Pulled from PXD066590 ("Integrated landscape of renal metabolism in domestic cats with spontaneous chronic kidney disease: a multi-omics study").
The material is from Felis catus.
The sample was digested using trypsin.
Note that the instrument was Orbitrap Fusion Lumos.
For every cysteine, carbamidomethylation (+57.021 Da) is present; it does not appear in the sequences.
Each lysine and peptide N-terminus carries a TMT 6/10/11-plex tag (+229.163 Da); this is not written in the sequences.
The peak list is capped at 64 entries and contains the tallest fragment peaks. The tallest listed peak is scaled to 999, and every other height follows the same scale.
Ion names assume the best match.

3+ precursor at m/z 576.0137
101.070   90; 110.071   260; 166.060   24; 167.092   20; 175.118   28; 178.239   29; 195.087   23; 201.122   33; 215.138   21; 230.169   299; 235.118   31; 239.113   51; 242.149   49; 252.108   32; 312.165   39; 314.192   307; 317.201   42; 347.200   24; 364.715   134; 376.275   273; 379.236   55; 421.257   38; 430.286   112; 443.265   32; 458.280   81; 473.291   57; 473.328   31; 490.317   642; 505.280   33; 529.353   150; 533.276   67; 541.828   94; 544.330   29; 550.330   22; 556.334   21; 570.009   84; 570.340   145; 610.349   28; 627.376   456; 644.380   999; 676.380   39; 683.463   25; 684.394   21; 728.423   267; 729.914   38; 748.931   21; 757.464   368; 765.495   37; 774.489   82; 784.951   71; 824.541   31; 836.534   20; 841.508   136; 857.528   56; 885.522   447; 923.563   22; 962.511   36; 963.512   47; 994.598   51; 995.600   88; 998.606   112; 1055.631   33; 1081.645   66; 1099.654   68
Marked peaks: y1 +K 376.275 | y2 +N 490.317 | y3 +H 627.376 | y3(2+) 314.192 | y4 +T 728.423 | y4(2+) 364.715 | y5 +L 841.508 | y5(2+) 421.257 | y7(2+) +LQ 541.828 | b1 +S 317.201 | b2 +L 430.286 | b3 +V 529.353 | b4 +D 644.380 | b5 +L 757.464 | b6 +Q 885.522 | b7 +L 998.606 | b8 +T 1099.654 | y2-NH3 473.291 | y3-NH3 610.349 | b8-H2O 1081.645 | a6 857.528 | prec-H2O(3+) 570.009 | prec-NH3(3+) 570.340 | int. LT 215.138 | int. TH 239.113 | int. LQ 242.149 | int. HN 252.108 | imm Q 101.070 | imm H 110.071 | whole tag 230.169
Ranked matches:
  SLVDLQLTHNK (99%)
Chemical formula: C71[13C]8H134N18[15N]2O22
Calculated monoisotopic mass: 1725.0191 Da
Matched intensity: 82%
Protein match: Lumican (LUM, A0ABI7X631)
Protein positions: 139-149
Taxon: Felis catus